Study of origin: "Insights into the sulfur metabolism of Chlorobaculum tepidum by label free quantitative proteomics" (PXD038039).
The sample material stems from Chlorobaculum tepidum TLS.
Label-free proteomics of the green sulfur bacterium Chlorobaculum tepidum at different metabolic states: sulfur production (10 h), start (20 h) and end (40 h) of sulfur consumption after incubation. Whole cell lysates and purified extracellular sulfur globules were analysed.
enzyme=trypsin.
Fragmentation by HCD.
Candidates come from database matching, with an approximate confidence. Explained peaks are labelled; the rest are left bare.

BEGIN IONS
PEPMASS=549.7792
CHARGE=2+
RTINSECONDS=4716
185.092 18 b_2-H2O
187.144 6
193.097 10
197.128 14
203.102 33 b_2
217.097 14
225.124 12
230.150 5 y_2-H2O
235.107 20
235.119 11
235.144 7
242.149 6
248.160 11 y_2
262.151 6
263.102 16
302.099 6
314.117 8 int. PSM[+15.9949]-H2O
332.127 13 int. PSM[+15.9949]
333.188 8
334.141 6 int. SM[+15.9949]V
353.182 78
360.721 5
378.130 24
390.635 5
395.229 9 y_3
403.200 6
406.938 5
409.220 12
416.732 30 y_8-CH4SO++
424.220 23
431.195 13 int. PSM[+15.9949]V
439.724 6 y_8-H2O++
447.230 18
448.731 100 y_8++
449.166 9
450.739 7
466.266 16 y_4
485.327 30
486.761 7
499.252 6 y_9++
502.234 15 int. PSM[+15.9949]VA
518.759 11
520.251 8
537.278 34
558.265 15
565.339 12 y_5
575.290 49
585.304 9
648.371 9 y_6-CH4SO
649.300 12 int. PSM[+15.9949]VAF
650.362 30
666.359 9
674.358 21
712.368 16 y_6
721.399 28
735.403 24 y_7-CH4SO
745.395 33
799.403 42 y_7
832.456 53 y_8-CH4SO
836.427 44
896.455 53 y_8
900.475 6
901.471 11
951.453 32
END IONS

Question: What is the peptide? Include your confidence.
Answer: TTPSM[+15.9949]VAFTK, probability 99%
Further peaks fit a co-eluting peptide: FDDAIQAYR [z=2] - b_2 263.102, b_3 378.130, y_3 409.220, b_4 449.166, y_4 537.278, y_5 650.362, y_6 721.399, y_7 836.427, y_8 951.453